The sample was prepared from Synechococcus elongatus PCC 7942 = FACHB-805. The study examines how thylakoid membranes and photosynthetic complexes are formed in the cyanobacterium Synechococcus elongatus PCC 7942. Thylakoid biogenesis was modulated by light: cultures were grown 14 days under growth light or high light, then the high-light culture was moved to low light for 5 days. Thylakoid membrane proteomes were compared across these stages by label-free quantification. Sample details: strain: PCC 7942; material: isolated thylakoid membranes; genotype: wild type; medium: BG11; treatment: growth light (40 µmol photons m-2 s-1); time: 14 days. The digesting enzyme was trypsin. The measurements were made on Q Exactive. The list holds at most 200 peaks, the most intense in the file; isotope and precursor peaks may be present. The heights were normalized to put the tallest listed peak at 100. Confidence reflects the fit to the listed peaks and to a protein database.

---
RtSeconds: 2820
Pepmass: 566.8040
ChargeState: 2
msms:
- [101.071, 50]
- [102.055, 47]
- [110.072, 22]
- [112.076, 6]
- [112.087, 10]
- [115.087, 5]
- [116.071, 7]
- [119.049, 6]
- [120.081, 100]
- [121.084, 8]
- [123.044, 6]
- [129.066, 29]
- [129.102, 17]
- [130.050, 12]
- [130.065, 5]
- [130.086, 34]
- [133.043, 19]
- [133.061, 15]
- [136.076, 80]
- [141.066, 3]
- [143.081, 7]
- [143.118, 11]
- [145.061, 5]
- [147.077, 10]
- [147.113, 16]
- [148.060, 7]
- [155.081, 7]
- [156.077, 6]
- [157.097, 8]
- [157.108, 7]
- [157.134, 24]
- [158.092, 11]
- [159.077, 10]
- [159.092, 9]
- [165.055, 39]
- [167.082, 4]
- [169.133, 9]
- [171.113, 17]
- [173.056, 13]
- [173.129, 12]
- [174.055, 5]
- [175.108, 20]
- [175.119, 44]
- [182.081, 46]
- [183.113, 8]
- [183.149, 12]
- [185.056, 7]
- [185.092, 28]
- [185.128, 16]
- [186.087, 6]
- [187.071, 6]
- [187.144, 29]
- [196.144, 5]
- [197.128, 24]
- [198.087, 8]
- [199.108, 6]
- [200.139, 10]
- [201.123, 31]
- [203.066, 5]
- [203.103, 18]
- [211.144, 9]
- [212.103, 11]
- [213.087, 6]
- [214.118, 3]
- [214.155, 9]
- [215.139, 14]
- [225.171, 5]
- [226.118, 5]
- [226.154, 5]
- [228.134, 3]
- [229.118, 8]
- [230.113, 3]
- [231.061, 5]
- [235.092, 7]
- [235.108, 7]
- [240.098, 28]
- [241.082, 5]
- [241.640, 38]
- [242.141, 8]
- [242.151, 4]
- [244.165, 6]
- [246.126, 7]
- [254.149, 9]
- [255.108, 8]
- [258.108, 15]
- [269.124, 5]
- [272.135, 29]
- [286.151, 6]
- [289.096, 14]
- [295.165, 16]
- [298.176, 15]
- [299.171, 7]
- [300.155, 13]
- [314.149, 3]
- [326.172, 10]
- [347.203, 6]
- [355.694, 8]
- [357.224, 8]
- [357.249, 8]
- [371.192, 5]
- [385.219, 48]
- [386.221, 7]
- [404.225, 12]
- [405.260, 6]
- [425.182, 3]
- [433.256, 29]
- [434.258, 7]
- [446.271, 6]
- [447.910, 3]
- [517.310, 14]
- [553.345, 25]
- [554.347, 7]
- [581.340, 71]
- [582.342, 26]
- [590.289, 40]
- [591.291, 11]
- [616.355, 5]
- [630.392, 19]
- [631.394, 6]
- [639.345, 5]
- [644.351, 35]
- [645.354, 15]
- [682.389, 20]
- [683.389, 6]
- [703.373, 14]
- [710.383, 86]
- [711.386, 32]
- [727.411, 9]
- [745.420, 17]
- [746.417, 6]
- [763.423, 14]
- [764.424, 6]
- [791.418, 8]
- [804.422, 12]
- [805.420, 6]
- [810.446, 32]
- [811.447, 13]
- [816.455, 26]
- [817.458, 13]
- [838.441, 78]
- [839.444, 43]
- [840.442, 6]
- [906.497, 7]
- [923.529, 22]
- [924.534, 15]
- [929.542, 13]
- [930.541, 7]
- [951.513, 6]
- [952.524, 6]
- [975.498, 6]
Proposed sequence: RDIPVEQLY
Confidence: 99%
Could also be: none close
PTMs: none
Molecular formula: C51H81N13O16
Precursor error: +0.9 ppm
Bonds covered: 7 of 8
Taxon: Synechococcus elongatus
Precursor neutral mass: 1131.593 Da
Termini: one end was not made by the enzyme
Order not fixed by the main ion series: R1-D2
Peak identities:
182.081 → y1
295.165 → y2
272.135 → b2
385.219 → b3
241.640 → b4^2
581.340 → b5
710.383 → b6
355.694 → b6^2
838.441 → b7
255.108 → b2-NH3
357.224 → a3
553.345 → a5
682.389 → a6
810.446 → a7
326.172 → internal DIP
371.192 → internal EQL
101.071 → immonium Q
102.055 → immonium E
112.087 → immonium R-NH3
136.076 → immonium Y
242.141 → b4^2 iso1
386.221 → b3 iso1
554.347 → a5 iso1
582.342 → b5 iso1
683.389 → a6 iso1
711.386 → b6 iso1
811.447 → a7 iso1
839.444 → b7 iso1
840.442 → b7 iso2